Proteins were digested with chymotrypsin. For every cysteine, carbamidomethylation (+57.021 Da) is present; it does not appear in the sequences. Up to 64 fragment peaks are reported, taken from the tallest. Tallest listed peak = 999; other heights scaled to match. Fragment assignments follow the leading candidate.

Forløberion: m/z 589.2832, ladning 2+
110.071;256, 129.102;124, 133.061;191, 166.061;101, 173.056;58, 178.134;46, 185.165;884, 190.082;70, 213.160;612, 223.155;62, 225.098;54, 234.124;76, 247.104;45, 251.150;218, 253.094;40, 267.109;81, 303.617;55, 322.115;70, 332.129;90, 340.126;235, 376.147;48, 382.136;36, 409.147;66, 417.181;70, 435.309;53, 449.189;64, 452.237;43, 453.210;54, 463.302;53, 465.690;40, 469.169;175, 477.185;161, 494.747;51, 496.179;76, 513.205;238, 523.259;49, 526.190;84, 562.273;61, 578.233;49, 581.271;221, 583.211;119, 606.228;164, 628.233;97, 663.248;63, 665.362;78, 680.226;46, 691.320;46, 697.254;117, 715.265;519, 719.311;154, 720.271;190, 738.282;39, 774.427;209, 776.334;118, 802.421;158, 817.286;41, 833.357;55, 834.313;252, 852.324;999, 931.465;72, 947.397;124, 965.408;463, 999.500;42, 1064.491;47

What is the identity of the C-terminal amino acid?
Asparagine [N].

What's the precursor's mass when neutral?
1176.552 Da, which is the difference m/z − 1.00728 multiplied by 2.

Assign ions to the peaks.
{"y1 +N": 133.06, "y2 +G": 190.08, "y3 +G": 247.10, "y4 +E": 376.15, "y5 +H": 513.21, "y6 +D": 628.23, "y7 +S": 715.27, "y8 +H": 852.32, "y9 +I": 965.41, "b2 +LV": 213.16, "b4 +IH": 463.30, "b6 +SD": 665.36, "b7 +H": 802.42, "b8 +E": 931.47, "b9^2 +G": 494.75, "b10^2 +G": 523.26, "y2-NH3": 173.06, "y5-NH3": 496.18, "y7-H2O": 697.25, "y8-H2O": 834.31, "y9-H2O": 947.40, "a2": 185.17, "a4": 435.31, "a7": 774.43, "IH-CO internal": 223.16, "HS internal": 225.10, "IH internal": 251.15, "DH internal": 253.09, "HE internal": 267.11, "HSD-H2O internal": 322.12, "HSD internal": 340.13, "DHE internal": 382.14, "IHSD internal": 453.21, "SDHE internal": 469.17, "HSDH internal": 477.19, "immonium H": 110.07}

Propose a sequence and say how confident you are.
LVIHSDHEGGN [confident]

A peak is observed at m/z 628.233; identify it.
The ion at m/z 628.233 is y6, corresponding to the last 6 residues (DHEGGN), charge 1+.

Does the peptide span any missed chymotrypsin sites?
1, C-terminal to L1.

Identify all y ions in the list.
y1, y2, y3, y4, y5, y6, y7, y8 and y9.